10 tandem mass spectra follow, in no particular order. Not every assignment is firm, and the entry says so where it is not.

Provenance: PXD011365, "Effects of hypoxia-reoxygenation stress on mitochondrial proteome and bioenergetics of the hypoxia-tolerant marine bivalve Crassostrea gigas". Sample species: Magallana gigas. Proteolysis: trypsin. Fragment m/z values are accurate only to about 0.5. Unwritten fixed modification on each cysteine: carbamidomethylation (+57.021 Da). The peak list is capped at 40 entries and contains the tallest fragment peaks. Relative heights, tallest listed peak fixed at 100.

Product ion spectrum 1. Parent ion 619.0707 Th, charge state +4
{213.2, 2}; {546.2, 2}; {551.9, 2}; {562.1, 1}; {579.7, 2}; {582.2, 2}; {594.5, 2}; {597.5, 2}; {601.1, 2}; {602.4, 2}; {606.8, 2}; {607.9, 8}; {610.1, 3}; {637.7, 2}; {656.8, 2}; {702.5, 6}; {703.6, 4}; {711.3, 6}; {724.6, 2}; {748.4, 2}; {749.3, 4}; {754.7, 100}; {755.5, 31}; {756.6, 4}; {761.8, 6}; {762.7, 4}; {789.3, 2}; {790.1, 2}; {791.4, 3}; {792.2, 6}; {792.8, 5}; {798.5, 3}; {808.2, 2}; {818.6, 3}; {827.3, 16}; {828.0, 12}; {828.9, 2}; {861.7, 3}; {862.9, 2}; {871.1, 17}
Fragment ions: 711.3 -> y14^2+, 791.4 -> y15^2+ +C, 754.7 -> y21^3+, 213.2 -> b2 +VL, 827.3 -> b16^2+
Assignment: VLGVCLIHCTGTTAGIMEGLKDK
Match probability: 0.90
PTMs: only the fixed ones

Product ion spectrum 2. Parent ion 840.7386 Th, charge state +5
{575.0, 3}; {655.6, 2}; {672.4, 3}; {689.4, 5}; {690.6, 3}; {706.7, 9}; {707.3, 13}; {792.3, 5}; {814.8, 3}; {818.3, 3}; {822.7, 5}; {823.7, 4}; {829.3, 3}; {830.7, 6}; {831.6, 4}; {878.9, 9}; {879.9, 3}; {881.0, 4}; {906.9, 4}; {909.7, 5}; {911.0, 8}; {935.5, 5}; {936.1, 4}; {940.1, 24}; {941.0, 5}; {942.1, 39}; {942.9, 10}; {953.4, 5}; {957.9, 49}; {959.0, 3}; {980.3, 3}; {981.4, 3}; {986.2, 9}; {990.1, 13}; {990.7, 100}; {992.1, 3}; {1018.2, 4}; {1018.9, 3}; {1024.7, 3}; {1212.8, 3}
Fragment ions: 942.1 -> y26^3+
Assignment: NQMADEDSKENDPSSSNQQEEDHGSTEHAEGNPEDVDK
Match probability: 0.60

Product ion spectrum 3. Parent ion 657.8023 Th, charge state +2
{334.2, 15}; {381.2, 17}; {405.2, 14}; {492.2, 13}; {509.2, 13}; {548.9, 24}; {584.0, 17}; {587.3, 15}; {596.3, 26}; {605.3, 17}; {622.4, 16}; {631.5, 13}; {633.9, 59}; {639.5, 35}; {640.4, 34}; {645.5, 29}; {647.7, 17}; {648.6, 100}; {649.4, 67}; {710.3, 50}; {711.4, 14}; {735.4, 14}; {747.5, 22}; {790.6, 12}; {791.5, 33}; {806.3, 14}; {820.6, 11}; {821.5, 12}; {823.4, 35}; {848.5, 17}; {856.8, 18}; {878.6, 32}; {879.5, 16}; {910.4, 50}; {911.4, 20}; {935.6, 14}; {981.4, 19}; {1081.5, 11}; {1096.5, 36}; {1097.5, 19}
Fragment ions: 381.2 -> y3 +FSK, 509.2 -> y5 +GA, 596.3 -> y6 +S, 710.3 -> y7 +N, 823.4 -> y8 +L, 910.4 -> y9 +S, 981.4 -> y10 +A, 1096.5 -> y11 +D, 548.9 -> y11^2+, 334.2 -> b3 +SMD, 405.2 -> b4 +A, 605.3 -> b6 +SL, 806.3 -> b8 +NS, 1081.5 -> b11 +GAF, 587.3 -> b6-18, 492.2 -> b5 or y5-17, 648.6 -> prec-18^2+, 711.4 -> y7 13C, 911.4 -> y9 13C, 1097.5 -> y11 13C
Assignment: SMDASLNSGAFSK
Match probability: 0.99
PTMs: none | Protein match: J domain-containing protein (A0A8W8IXA5) | Residues: 36-48 | Organism: Magallana gigas

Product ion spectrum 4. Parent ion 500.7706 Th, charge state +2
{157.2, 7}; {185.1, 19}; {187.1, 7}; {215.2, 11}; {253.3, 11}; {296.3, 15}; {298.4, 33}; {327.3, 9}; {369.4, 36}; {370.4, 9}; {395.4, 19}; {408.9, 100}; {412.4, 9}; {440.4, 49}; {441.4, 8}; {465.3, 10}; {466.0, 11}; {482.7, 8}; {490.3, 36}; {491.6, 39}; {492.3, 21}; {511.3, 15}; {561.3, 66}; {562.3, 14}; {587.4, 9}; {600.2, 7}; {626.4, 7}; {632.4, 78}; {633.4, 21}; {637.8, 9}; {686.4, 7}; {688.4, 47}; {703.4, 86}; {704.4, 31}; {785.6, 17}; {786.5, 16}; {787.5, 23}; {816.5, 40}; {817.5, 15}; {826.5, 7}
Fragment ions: 490.3 -> y4, 561.3 -> y5 +A, 632.4 -> y6 +A, 703.4 -> y7 +A, 816.5 -> y8 +I, 408.9 -> y8^2+, 465.3 -> y9^2+ +L, 185.1 -> b2 +AL, 298.4 -> b3 +I, 369.4 -> b4 +A, 440.4 -> b5 +A, 511.3 -> b6 +A, 626.4 -> b7 +D, 826.5 -> b9 +EA, 686.4 -> y7-17, 412.4 -> a5, 491.6 -> prec-18^2+, 370.4 -> b4 13C, 441.4 -> b5 13C, 562.3 -> y5 13C, 633.4 -> y6 13C, 704.4 -> y7 13C, 817.5 -> y8 13C
Assignment: ALIAAADEAR
Match probability: 0.90
PTMs: none

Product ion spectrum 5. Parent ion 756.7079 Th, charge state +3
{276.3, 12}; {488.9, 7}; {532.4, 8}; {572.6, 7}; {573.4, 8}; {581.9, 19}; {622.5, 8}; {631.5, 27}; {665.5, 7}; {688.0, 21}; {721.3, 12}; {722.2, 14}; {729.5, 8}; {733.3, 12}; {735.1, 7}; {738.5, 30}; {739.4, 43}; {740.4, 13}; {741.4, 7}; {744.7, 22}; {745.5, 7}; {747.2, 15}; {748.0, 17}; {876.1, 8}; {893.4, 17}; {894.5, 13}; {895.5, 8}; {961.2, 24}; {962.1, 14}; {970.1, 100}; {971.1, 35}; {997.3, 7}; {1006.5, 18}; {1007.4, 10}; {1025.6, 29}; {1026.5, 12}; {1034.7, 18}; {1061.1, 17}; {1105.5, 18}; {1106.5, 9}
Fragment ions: 733.3 -> y6, 893.4 -> y7 +C, 1006.5 -> y8 +I, 1105.5 -> y9 +V, 970.1 -> y17^2+, 1034.7 -> y18^2+ +E, 488.9 -> b9^2+, 532.4 -> b10^2+ +S, 581.9 -> b11^2+ +V, 631.5 -> b12^2+ +V, 688.0 -> b13^2+ +I, 876.1 -> b16^2+ +CSE, 1061.1 -> b19^2+ +EQL, 1025.6 -> y18-18^2+, 622.5 -> b12-18^2+, 1007.4 -> y8 13C, 1106.5 -> y9 13C
Assignment: AKEPQGNNHSVVICSEEQLK at M+1
Match probability: 0.90
PTMs: only the fixed ones

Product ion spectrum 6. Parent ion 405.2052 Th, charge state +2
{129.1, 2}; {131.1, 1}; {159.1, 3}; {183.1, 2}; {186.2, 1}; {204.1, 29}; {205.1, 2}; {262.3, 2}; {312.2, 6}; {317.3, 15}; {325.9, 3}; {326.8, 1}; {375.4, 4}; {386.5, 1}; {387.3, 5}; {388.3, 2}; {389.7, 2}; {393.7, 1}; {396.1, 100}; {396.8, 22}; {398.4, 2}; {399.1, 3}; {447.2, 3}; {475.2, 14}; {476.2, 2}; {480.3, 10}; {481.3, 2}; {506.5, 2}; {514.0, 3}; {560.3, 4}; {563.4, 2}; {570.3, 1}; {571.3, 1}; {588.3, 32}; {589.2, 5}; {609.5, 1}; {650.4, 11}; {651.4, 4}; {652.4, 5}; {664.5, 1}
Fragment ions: 204.1 -> y2 +GK, 317.3 -> y3 +I, 480.3 -> y4 +Y, 312.2 -> b3-18, 475.2 -> b4-18, 588.3 -> b5-18, 396.1 -> prec-18^2+, 476.2 -> b4-18 13C, 481.3 -> y4 13C, 589.2 -> b5-18 13C
Assignment: EAEYIGK
Match probability: 0.99
PTMs: none | Protein match: Uncharacterized protein (A0A8W8M9W7) | Residues: 335-341 | Organism: Magallana gigas

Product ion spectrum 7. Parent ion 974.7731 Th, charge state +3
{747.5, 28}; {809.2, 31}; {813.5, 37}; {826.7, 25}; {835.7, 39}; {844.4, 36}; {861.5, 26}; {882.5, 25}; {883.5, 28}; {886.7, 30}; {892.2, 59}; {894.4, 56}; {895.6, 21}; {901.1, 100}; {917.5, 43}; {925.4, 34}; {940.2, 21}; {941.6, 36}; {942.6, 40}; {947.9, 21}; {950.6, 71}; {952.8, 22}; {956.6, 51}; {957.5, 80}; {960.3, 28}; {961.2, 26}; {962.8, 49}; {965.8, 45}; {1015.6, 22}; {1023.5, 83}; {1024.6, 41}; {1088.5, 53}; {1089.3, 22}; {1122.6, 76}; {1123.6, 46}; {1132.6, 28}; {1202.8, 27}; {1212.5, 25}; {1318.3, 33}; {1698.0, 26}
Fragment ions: 747.5 -> y6, 894.4 -> y7 +F, 1023.5 -> y8 +E, 1122.6 -> y9 +V, 809.2 -> b15^2+, 844.4 -> b16^2+ +A, 901.1 -> b17^2+ +I, 950.6 -> b18^2+ +V, 1088.5 -> b20^2+ +EF, 1318.3 -> b24^2+, 882.5 -> y23-18^3+, 941.6 -> b18-18^2+, 895.6 -> y7 13C, 1024.6 -> y8 13C, 1123.6 -> y9 13C
Assignment: SGDPYSGEKYESNSDAIVEFNDMVLR
Match probability: 0.90
PTMs: none

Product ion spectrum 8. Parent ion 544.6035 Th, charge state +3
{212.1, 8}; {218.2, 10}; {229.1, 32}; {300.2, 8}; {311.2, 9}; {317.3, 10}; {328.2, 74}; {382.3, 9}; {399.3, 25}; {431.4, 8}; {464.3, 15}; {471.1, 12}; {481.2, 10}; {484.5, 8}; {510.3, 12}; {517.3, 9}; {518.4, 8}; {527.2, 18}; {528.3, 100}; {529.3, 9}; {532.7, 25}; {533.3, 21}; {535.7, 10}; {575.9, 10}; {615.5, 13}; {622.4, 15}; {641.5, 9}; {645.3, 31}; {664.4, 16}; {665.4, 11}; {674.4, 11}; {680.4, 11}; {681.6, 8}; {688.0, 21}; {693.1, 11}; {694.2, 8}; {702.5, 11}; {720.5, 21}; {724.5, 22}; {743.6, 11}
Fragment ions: 464.3 -> y4, 664.4 -> y6 +SL, 693.1 -> b6, 528.3 -> b9^2+ +FQS, 641.5 -> b11^2+ +LI, 743.6 -> b13^2+ +GF, 575.9 -> b10-18^2+
Assignment: TGEFEEFQSLIGFK
Match probability: 0.60

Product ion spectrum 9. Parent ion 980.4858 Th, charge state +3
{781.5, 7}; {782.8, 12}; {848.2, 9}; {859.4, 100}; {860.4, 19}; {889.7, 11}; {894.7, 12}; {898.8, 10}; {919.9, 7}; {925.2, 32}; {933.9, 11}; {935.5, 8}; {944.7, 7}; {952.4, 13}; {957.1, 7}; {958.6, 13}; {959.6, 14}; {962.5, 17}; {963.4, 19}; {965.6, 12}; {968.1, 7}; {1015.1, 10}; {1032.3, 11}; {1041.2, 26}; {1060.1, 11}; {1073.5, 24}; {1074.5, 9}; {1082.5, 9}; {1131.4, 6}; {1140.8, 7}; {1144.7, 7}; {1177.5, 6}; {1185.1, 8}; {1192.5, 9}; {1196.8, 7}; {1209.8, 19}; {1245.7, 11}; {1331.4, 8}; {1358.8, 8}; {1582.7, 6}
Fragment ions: 859.4 -> y7, 958.6 -> y8 +V, 1073.5 -> y9 +D, 1144.7 -> y10 +A, 1245.7 -> y11 +T, 1358.8 -> y12 +L, 944.7 -> y17^2+, 781.5 -> b7, 894.7 -> b8 +I, 965.6 -> b9 +A, 848.2 -> b16^2+, 898.8 -> b17^2+ +T, 1041.2 -> b20^2+ +ADV, 935.5 -> y17-18^2+, 889.7 -> b17-18^2+, 925.2 -> b18-18^2+, 1032.3 -> b20-18^2+, 1209.8 -> b23-18^2+ or y22-18^2+, 860.4 -> y7 13C, 1074.5 -> y9 13C
Assignment: SESSLNYIASSLETVLTADVPEEESLR
Match probability: 0.90
PTMs: none

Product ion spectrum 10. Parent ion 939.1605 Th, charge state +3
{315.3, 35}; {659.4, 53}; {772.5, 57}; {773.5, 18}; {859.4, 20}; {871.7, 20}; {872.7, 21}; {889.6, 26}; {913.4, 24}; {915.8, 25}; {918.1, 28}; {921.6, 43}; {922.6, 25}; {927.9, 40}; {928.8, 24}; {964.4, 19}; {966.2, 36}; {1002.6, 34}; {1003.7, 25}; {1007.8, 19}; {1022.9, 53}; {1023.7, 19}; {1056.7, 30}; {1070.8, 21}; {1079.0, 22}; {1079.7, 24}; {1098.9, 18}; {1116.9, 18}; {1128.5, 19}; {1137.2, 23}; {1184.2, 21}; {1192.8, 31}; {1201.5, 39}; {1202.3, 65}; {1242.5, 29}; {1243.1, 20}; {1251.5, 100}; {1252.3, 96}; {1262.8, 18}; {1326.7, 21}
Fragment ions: 315.3 -> y3 +PAK, 659.4 -> y7, 772.5 -> y8 +I, 1056.7 -> y11 +NGI, 859.4 -> y17^2+, 915.8 -> y18^2+ +I, 964.4 -> y19^2+ +P, 1007.8 -> y20^2+ +S, 1201.5 -> y24^2+, 889.6 -> b9, 1326.7 -> b13, 966.2 -> b19^2+, 1022.9 -> b20^2+ +I, 1079.0 -> b21^2+ +I, 1251.5 -> b25^2+, 871.7 -> b17-18^2+, 1098.9 -> b22-18^2+, 1192.8 -> b24-18^2+, 1242.5 -> b25-18^2+, 773.5 -> y8 13C
Assignment: STLITDGNSPINLFNTANGIIGGMVPAK
Match probability: 0.90
PTMs: none